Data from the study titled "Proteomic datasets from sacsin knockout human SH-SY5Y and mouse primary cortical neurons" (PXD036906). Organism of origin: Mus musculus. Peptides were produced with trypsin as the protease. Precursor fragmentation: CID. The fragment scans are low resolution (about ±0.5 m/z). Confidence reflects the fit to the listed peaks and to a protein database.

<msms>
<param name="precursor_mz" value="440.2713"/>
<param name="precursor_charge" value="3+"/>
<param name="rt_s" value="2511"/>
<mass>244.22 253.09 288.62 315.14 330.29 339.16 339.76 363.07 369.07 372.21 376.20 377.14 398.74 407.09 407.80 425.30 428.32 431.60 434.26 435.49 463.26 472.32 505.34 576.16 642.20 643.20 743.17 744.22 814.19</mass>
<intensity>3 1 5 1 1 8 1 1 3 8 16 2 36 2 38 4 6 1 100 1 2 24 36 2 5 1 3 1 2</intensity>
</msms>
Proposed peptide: [TMT6plex]-VALETAEK[TMT6plex]
Estimated confidence: good
PTMs: a TMT 6/10/11-plex tag on the N-terminus and a TMT 6/10/11-plex tag on K8
Elemental formula: C53[13C]8H105N11[15N]2O18
Calculated mass: 1317.7910 Da
Share of listed intensity explained: 88%
Backbone bonds with an ion: 4 of 7
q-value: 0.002
Protein: Active breakpoint cluster region-related protein (Abr, Q5SSL4)
Location: 193-200
Organism: Mus musculus
Neutral mass: 1317.792 Da
Marked peaks:
288.62 → y3²⁺
339.16 → y4²⁺
376.20 → y1
377.14 → y1 M+1
398.74 → b6-H2O²⁺
407.80 → b6²⁺
434.26 → prec-H2O³⁺
463.26 → b7-H2O²⁺
472.32 → b7²⁺
505.34 → y2
576.16 → y3
642.20 → b4
643.20 → b4 M+1
743.17 → b5
744.22 → b5 M+1